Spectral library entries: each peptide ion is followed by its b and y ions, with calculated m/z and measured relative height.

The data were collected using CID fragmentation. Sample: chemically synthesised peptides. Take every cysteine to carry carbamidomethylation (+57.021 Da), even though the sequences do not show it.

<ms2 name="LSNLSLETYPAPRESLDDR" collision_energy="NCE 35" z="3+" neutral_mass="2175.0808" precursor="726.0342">
<peakList>
  <ion mz="874.93" intensity="100" ion="y15^2+"/>
  <ion mz="774.87" intensity="46" ion="y13^2+"/>
  <ion mz="831.41" intensity="35" ion="y14^2+"/>
  <ion mz="988.49" intensity="22" ion="y17^2+"/>
  <ion mz="710.35" intensity="22" ion="y12^2+"/>
  <ion mz="659.82" intensity="18" ion="y11^2+"/>
  <ion mz="578.29" intensity="18" ion="y10^2+"/>
  <ion mz="943.98" intensity="15" ion="b17^2+"/>
  <ion mz="628.37" intensity="12" ion="b6"/>
  <ion mz="428.25" intensity="6" ion="b4"/>
  <ion mz="315.17" intensity="6" ion="b3"/>
  <ion mz="1021.52" intensity="5" ion="b9"/>
  <ion mz="290.15" intensity="5" ion="y2"/>
  <ion mz="987.49" intensity="5" ion="y8"/>
  <ion mz="890.43" intensity="4" ion="y7"/>
  <ion mz="1001.49" intensity="4" ion="b18^2+"/>
  <ion mz="1189.61" intensity="4" ion="b11"/>
  <ion mz="757.41" intensity="3" ion="b7"/>
  <ion mz="1032.01" intensity="3" ion="y18^2+"/>
  <ion mz="515.28" intensity="2" ion="b5"/>
  <ion mz="734.33" intensity="2" ion="y6"/>
  <ion mz="886.46" intensity="2" ion="b16^2+"/>
  <ion mz="605.29" intensity="2" ion="y5"/>
  <ion mz="858.46" intensity="2" ion="b8"/>
  <ion mz="518.26" intensity="1" ion="y4"/>
  <ion mz="1286.66" intensity="1" ion="b12"/>
  <ion mz="529.76" intensity="1" ion="y9^2+"/>
  <ion mz="1118.57" intensity="1" ion="b10"/>
  <ion mz="494.25" intensity="1" ion="y8^2+"/>
  <ion mz="1058.52" intensity="1" ion="y9"/>
  <ion mz="1155.58" intensity="1" ion="y10"/>
  <ion mz="405.17" intensity="1" ion="y3"/>
  <ion mz="303.15" intensity="1" ion="y5^2+"/>
  <ion mz="445.72" intensity="1" ion="y7^2+"/>
</peakList>
</ms2>

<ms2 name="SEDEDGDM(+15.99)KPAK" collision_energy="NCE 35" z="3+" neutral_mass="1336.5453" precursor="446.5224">
<peakList>
  <ion mz="561.24" intensity="100" ion="y10^2+"/>
  <ion mz="217.08" intensity="12" ion="b2"/>
  <ion mz="381.69" intensity="8" ion="y7^2+"/>
  <ion mz="503.73" intensity="8" ion="y9^2+"/>
  <ion mz="295.67" intensity="5" ion="y5^2+"/>
  <ion mz="576.18" intensity="4" ion="b5"/>
  <ion mz="332.11" intensity="4" ion="b3"/>
  <ion mz="218.15" intensity="2" ion="y2"/>
  <ion mz="315.20" intensity="2" ion="y3"/>
  <ion mz="147.11" intensity="1" ion="y1"/>
  <ion mz="748.23" intensity="1" ion="b7"/>
  <ion mz="461.15" intensity="1" ion="b4"/>
  <ion mz="590.33" intensity="1" ion="y5"/>
  <ion mz="596.23" intensity="1" ion="b11^2+"/>
  <ion mz="705.36" intensity="1" ion="y6"/>
  <ion mz="158.10" intensity="1" ion="y3^2+"/>
  <ion mz="762.38" intensity="1" ion="y7"/>
</peakList>
</ms2>

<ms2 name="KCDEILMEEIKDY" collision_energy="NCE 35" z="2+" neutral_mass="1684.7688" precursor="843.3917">
<peakList>
  <ion mz="752.85" intensity="100" ion="b12^2+"/>
  <ion mz="1261.58" intensity="78" ion="b10"/>
  <ion mz="1148.50" intensity="46" ion="b9"/>
  <ion mz="759.37" intensity="29" ion="b6"/>
  <ion mz="1040.50" intensity="27" ion="y8"/>
  <ion mz="927.41" intensity="26" ion="y7"/>
  <ion mz="890.41" intensity="26" ion="b7"/>
  <ion mz="1019.45" intensity="25" ion="b8"/>
  <ion mz="425.20" intensity="22" ion="y3"/>
  <ion mz="646.29" intensity="19" ion="b5"/>
  <ion mz="1557.68" intensity="19" ion="y12"/>
  <ion mz="796.37" intensity="18" ion="y6"/>
  <ion mz="538.29" intensity="16" ion="y4"/>
  <ion mz="667.33" intensity="11" ion="y5"/>
  <ion mz="1282.62" intensity="9" ion="y10"/>
  <ion mz="1153.58" intensity="9" ion="y9"/>
  <ion mz="1397.65" intensity="8" ion="y11"/>
  <ion mz="631.29" intensity="7" ion="b10^2+"/>
  <ion mz="404.16" intensity="6" ion="b3"/>
  <ion mz="1389.68" intensity="6" ion="b11"/>
  <ion mz="779.34" intensity="5" ion="y12^2+"/>
  <ion mz="695.34" intensity="5" ion="b11^2+"/>
  <ion mz="574.75" intensity="4" ion="b9^2+"/>
  <ion mz="533.20" intensity="3" ion="b4"/>
  <ion mz="297.11" intensity="2" ion="y2"/>
  <ion mz="289.13" intensity="2" ion="b2"/>
  <ion mz="510.23" intensity="2" ion="b8^2+"/>
  <ion mz="699.33" intensity="1" ion="y11^2+"/>
  <ion mz="577.29" intensity="1" ion="y9^2+"/>
  <ion mz="380.19" intensity="1" ion="b6^2+"/>
  <ion mz="464.21" intensity="1" ion="y7^2+"/>
  <ion mz="1504.70" intensity="1" ion="b12"/>
</peakList>
</ms2>

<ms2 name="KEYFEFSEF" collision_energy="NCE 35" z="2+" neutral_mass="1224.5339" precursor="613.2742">
<peakList>
  <ion mz="1060.46" intensity="100" ion="b8"/>
  <ion mz="844.39" intensity="61" ion="b6"/>
  <ion mz="697.32" intensity="60" ion="b5"/>
  <ion mz="529.23" intensity="51" ion="y4"/>
  <ion mz="530.73" intensity="46" ion="b8^2+"/>
  <ion mz="568.28" intensity="31" ion="b4"/>
  <ion mz="931.42" intensity="30" ion="b7"/>
  <ion mz="382.16" intensity="21" ion="y3"/>
  <ion mz="658.27" intensity="18" ion="y5"/>
  <ion mz="421.21" intensity="18" ion="b3"/>
  <ion mz="805.34" intensity="12" ion="y6"/>
  <ion mz="295.13" intensity="8" ion="y2"/>
  <ion mz="466.21" intensity="7" ion="b7^2+"/>
  <ion mz="968.40" intensity="6" ion="y7"/>
  <ion mz="422.70" intensity="5" ion="b6^2+"/>
  <ion mz="258.14" intensity="2" ion="b2"/>
  <ion mz="1097.45" intensity="1" ion="y8"/>
  <ion mz="349.16" intensity="1" ion="b5^2+"/>
  <ion mz="284.64" intensity="1" ion="b4^2+"/>
</peakList>
</ms2>

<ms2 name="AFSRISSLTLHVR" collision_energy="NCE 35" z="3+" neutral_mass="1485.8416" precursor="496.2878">
<peakList>
  <ion mz="411.25" intensity="100" ion="y3"/>
  <ion mz="634.88" intensity="86" ion="y11^2+"/>
  <ion mz="625.38" intensity="79" ion="y5"/>
  <ion mz="524.33" intensity="56" ion="y4"/>
  <ion mz="749.39" intensity="28" ion="b7"/>
  <ion mz="313.19" intensity="26" ion="y5^2+"/>
  <ion mz="607.34" intensity="25" ion="b11^2+"/>
  <ion mz="482.27" intensity="23" ion="b9^2+"/>
  <ion mz="862.48" intensity="23" ion="b8"/>
  <ion mz="274.19" intensity="21" ion="y2"/>
  <ion mz="708.41" intensity="19" ion="y12^2+"/>
  <ion mz="206.13" intensity="17" ion="y3^2+"/>
  <ion mz="262.67" intensity="14" ion="y4^2+"/>
  <ion mz="963.53" intensity="13" ion="b9"/>
  <ion mz="656.87" intensity="13" ion="b12^2+"/>
  <ion mz="662.36" intensity="10" ion="b6"/>
  <ion mz="369.73" intensity="9" ion="y6^2+"/>
  <ion mz="413.25" intensity="9" ion="y7^2+"/>
  <ion mz="175.12" intensity="9" ion="y1"/>
  <ion mz="375.20" intensity="8" ion="b7^2+"/>
  <ion mz="462.25" intensity="7" ion="b4"/>
  <ion mz="219.11" intensity="7" ion="b2"/>
  <ion mz="1076.61" intensity="6" ion="b10"/>
  <ion mz="575.33" intensity="6" ion="b5"/>
  <ion mz="738.46" intensity="5" ion="y6"/>
  <ion mz="456.77" intensity="5" ion="y8^2+"/>
  <ion mz="591.36" intensity="5" ion="y10^2+"/>
  <ion mz="825.49" intensity="4" ion="y7"/>
  <ion mz="431.74" intensity="4" ion="b8^2+"/>
  <ion mz="513.31" intensity="4" ion="y9^2+"/>
  <ion mz="538.81" intensity="3" ion="b10^2+"/>
  <ion mz="288.17" intensity="1" ion="b5^2+"/>
  <ion mz="306.14" intensity="1" ion="b3"/>
  <ion mz="912.53" intensity="1" ion="y8"/>
  <ion mz="231.63" intensity="1" ion="b4^2+"/>
  <ion mz="1025.61" intensity="1" ion="y9"/>
  <ion mz="1213.67" intensity="1" ion="b11"/>
</peakList>
</ms2>